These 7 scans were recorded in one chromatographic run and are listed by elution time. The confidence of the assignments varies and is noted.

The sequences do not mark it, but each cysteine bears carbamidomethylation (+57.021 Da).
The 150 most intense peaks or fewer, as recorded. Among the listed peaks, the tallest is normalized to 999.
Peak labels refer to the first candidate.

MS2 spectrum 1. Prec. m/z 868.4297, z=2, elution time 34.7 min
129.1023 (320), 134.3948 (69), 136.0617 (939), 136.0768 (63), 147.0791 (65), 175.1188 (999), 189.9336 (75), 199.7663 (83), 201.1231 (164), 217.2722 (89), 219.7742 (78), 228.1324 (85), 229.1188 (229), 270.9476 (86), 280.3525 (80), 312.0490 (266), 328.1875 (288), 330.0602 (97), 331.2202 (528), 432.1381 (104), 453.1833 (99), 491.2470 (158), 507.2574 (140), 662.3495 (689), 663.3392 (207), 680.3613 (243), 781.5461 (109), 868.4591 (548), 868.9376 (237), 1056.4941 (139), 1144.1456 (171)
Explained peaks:
136.0768	immonium Y
175.1188	y1
201.1231	a2
229.1188	b2
328.1875	b3
331.2202	y2
491.2470	b4
662.3495	y5-H2O
663.3392	y5-NH3
680.3613	y5
1056.4941	b9
Candidates:
#1 DIVYIEHADHPDRR	90%

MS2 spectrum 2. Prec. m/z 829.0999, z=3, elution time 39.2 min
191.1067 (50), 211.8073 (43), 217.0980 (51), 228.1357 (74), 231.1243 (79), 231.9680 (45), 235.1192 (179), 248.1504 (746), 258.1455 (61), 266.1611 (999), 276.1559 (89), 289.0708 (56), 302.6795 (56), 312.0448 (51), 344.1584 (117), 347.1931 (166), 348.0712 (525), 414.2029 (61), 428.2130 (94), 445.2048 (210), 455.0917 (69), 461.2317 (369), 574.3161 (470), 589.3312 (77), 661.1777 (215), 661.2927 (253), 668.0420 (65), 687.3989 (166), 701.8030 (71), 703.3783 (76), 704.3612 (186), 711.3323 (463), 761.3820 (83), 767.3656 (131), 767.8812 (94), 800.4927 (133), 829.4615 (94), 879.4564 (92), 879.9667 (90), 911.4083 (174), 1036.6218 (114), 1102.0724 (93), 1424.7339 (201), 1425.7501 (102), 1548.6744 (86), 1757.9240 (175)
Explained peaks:
228.1357	int. IN
231.1243	y4^2
235.1192	int. PH
248.1504	b2-H2O
258.1455	y2-H2O
266.1611	b2
276.1559	y2
347.1931	y3
428.2130	int. INAE
461.2317	y4
574.3161	y5
687.3989	y6
704.3612	y13-NH3^2
711.3323	b6-NH3
800.4927	y7
879.4564	y16^2
1036.6218	y9
1102.0724	y20-NH3^2
1424.7339	y13
1757.9240	y16
Candidates:
#1 HKPTYTPHVDTGDHVIIINAEK	90%

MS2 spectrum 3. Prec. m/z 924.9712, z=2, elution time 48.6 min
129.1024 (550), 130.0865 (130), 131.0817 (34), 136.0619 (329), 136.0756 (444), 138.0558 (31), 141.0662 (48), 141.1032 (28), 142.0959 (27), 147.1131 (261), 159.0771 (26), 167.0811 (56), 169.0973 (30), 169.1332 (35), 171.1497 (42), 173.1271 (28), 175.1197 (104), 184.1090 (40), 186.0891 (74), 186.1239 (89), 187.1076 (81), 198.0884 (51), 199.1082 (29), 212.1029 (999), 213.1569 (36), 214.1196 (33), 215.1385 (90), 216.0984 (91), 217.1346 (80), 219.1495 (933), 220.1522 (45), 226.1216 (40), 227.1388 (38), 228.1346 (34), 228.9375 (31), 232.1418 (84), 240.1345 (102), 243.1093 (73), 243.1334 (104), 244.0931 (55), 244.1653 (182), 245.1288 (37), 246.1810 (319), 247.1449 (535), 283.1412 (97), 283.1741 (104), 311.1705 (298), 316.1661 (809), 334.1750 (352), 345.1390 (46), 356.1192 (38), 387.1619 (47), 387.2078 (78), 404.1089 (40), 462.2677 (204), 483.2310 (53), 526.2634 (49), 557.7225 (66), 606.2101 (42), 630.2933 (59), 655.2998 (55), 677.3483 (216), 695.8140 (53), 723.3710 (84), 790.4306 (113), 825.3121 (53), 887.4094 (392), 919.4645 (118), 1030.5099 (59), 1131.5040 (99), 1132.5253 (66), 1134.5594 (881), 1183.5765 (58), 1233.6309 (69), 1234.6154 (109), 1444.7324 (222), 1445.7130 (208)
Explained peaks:
129.1024	y1-H2O
130.0865	y1-NH3
131.0817	int. SA-CO
141.0662	int. SA-H2O
141.1032	int. AP-CO
147.1131	y1
159.0771	int. SA
169.0973	int. AP
184.1090	int. PN-CO
186.1239	int. NV-CO
187.1076	int. VS
198.0884	int. SQ-H2O
212.1029	int. PN
214.1196	int. NV
215.1385	int. EL-CO
216.0984	int. SQ
219.1495	a2
220.1522	a2+i
228.1346	int. LN
243.1334	int. EL
246.1810	y2
247.1449	b2
283.1412	int. APN
311.1705	int. PNV
316.1661	b3-H2O
334.1750	b3
345.1390	int. SQE
387.2078	b4-H2O
526.2634	int. PNVSQ
655.2998	int. PNVSQE
677.3483	y6
790.4306	y7
919.4645	y8
1030.5099	y9-NH3
1134.5594	y10
1233.6309	y11
1444.7324	y13
Candidates:
#1 FVSAPNVSQELNTTDVK	99%

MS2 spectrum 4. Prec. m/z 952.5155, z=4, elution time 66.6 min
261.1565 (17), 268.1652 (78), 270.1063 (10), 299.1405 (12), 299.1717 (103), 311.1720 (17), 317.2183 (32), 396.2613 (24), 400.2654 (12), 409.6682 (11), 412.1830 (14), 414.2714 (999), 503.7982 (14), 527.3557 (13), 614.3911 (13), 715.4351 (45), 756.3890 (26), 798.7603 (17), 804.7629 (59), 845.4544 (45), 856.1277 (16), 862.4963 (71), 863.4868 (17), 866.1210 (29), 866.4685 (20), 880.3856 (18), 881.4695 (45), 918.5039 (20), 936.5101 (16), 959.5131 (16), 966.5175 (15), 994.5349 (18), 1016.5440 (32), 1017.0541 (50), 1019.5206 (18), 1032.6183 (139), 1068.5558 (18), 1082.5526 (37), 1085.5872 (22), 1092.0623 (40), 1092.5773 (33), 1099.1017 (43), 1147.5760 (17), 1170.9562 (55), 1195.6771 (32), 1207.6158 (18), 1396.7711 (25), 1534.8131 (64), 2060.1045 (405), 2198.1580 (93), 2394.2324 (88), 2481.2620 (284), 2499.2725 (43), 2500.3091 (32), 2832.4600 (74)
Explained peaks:
268.1652	int. IPG
299.1717	b3
317.2183	y3
396.2613	y4-H2O
414.2714	y4
527.3557	y5
614.3911	y6
715.4351	y7
804.7629	b23^3
862.4963	y8
966.5175	b19^2
1032.6183	y10
1099.1017	b21^2
1195.6771	y11
2060.1045	b20
2394.2324	b23-H2O
2481.2620	b24-H2O
2499.2725	b24
2832.4600	b27
Candidates:
#1 AQVPITVRTTYGAGFRAAAQHSQSLYGLFTSIPGLK	90%

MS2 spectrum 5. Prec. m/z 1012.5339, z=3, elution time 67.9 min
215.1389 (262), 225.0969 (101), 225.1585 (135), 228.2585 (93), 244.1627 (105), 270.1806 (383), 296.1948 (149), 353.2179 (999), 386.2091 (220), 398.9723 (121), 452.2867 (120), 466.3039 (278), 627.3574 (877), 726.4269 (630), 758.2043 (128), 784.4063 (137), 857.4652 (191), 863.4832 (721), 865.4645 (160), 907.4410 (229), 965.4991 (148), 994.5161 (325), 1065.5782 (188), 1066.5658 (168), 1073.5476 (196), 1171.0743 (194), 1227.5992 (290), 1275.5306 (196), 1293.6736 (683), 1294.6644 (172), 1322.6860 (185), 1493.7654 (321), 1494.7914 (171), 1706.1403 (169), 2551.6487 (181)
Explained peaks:
215.1389	int. LT
270.1806	b3
386.2091	y3
466.3039	b5-H2O
627.3574	y6
726.4269	y7
863.4832	y8
994.5161	y9
1293.6736	y12
Candidates:
#1 IGVLTVLNGTTDEETAKDIAMHVAAVNPR	90%

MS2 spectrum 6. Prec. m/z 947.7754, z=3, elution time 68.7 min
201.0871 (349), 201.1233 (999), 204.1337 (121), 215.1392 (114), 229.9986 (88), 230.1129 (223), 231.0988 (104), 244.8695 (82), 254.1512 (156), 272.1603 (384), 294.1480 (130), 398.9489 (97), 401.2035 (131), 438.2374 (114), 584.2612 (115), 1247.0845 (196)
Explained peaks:
201.0871	int. AE
201.1233	b2
231.0988	int. TE
254.1512	b3-H2O
272.1603	b3
294.1480	y2
401.2035	b4
Candidates:
#1 SLAEIGFTEEIEETGHTFEENAIM(+15.99)K	60%

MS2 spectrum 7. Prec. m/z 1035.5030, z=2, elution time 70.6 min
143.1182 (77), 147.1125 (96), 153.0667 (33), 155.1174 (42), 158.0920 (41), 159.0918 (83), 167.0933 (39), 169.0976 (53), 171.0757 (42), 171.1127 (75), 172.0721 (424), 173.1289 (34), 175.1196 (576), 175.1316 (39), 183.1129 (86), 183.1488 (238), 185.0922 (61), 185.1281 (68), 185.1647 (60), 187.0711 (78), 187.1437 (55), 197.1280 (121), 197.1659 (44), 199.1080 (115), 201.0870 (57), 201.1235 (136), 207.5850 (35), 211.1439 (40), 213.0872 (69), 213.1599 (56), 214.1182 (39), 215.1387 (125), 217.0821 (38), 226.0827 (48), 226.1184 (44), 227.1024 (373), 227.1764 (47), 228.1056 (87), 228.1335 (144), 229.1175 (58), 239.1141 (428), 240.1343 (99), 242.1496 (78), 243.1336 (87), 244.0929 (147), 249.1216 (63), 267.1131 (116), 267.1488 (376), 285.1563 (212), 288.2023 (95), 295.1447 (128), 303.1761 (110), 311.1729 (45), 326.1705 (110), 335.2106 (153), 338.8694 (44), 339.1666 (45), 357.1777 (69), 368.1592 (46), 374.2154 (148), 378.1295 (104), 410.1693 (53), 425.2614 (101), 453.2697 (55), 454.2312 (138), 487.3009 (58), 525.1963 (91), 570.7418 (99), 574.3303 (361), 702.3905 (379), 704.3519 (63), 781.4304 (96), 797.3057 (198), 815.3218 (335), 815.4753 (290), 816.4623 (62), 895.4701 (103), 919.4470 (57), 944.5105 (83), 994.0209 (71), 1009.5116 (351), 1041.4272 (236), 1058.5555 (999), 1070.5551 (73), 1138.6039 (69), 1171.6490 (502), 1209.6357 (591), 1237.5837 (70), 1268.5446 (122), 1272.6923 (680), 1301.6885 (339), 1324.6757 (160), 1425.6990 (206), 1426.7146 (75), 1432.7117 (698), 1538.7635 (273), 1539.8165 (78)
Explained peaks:
158.0920	y1-NH3
175.1196	y1
267.1488	a2
295.1447	b2
303.1761	y2
339.1666	int. INE-H2O
357.1777	int. INE
374.2154	y3
378.1295	int. FDD
410.1693	b3
487.3009	y4
525.1963	b4
574.3303	y5
702.3905	y6
815.4753	y7
944.5105	y8
1058.5555	y9
1171.6490	y10
1272.6923	y11
1432.7117	y12
Candidates:
#1 FFDDLCTINEIQSLAQR	99%

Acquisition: Proteomics-type runs of Bacillus samples. Experimental condition: organism: Bacillus sp. Digest: trypsin.